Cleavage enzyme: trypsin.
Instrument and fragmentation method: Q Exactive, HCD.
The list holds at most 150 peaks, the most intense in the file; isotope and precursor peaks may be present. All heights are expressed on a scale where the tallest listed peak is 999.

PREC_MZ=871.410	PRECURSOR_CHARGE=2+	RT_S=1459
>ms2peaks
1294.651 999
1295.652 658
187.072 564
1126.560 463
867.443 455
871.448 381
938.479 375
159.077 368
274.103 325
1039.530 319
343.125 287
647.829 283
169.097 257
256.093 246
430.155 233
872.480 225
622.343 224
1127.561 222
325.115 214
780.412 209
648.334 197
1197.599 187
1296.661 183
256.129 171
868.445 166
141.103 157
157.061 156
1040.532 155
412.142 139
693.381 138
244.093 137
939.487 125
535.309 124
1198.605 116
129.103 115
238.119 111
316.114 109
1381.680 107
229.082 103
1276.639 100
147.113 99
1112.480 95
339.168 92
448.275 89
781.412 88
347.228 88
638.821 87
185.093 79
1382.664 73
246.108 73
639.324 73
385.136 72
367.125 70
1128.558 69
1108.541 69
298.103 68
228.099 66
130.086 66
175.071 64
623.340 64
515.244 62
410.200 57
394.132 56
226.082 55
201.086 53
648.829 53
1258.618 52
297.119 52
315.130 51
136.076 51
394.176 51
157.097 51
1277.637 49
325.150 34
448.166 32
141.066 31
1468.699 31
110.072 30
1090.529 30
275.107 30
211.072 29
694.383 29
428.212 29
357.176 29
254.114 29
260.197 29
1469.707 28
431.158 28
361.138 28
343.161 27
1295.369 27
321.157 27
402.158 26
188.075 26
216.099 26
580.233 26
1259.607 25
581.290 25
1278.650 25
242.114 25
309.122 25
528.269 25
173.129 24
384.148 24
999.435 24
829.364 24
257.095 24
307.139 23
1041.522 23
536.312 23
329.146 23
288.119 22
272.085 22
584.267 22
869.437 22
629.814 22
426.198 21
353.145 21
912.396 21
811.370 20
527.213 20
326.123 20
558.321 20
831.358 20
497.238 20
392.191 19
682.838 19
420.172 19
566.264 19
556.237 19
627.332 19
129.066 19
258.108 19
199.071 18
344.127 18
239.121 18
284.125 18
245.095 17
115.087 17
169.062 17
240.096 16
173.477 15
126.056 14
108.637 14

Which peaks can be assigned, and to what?
147.11  y1 +K
260.20  y2 +L
347.23  y3 +S
448.28  y4 +T
535.31  y5 +S
622.34  y6 +S
693.38  y7 +A
780.41  y8 +S
867.44  y9 +S
938.48  y10 +A
1039.53  y11 +T
1126.56  y12 +S
1197.60  y13 +A
1294.65  y14 +P
647.83  y14^2
1381.68  y15 +S
187.07  b2 +DA
274.10  b3 +S
361.14  b4 +S
448.17  b5 +S
129.10  y1-H2O
130.09  y1-NH3
1108.54  y12-H2O
1276.64  y14-H2O
638.82  y14-H2O^2
682.84  y15-NH3^2
169.06  b2-H2O
256.09  b3-H2O
343.13  b4-H2O
430.16  b5-H2O
527.21  b6-H2O
159.08  a2
246.11  a3
420.17  a5
141.10  internal PA-CO
157.06  internal SS-H2O
157.10  internal SP-CO
169.10  internal PA
175.07  internal SS
185.09  internal SP
238.12  internal SPA-H2O
256.13  internal SPA
343.16  internal SSPA
357.18  internal PAST
428.21  internal PASTA
515.24  internal PASTAS
188.08  b2 13C
239.12  internal SPA-H2O 13C
257.10  b3-H2O 13C
275.11  b3 13C
344.13  b4-H2O 13C
431.16  b5-H2O 13C
536.31  y5 13C
623.34  y6 13C
639.32  y14-H2O^2 13C
648.33  y14^2 13C
694.38  y7 13C
781.41  y8 13C
868.45  y9 13C
939.49  y10 13C
1040.53  y11 13C
1127.56  y12 13C
1128.56  y12 13C2
1198.61  y13 13C
1277.64  y14-H2O 13C
1278.65  y14-H2O 13C2
1295.65  y14 13C
1296.66  y14 13C2

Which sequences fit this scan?
DASSSPASTASSASSTSLK (high)

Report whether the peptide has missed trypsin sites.
It has none.